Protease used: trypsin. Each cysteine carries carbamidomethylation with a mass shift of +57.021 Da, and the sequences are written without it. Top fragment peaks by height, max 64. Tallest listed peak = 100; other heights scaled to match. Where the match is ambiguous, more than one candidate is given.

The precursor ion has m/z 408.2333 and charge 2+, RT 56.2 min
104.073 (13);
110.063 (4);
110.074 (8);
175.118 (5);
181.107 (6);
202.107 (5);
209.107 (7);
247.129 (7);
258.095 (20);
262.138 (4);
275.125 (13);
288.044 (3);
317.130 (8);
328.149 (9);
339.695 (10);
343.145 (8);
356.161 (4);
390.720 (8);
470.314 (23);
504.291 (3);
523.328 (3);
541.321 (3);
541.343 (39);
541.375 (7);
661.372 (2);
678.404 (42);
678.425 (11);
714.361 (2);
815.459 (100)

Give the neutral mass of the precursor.
Subtract 1.00728 from the m/z and multiply the result by 2: 814.452 Da.

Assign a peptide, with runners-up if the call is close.
HHAPVVR - 0.99

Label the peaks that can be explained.
175.118 -> y1; 470.314 -> y4; 541.343 -> y5; 678.404 -> y6; 275.125 -> b2; 661.372 -> y6-NH3; 328.149 -> b3-H2O; 247.129 -> a2; 815.459 -> parent; 110.074 -> H immonium

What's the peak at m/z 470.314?
Peak at m/z 470.314, assigned y4: the last 4 residues (PVVR), charge 1+.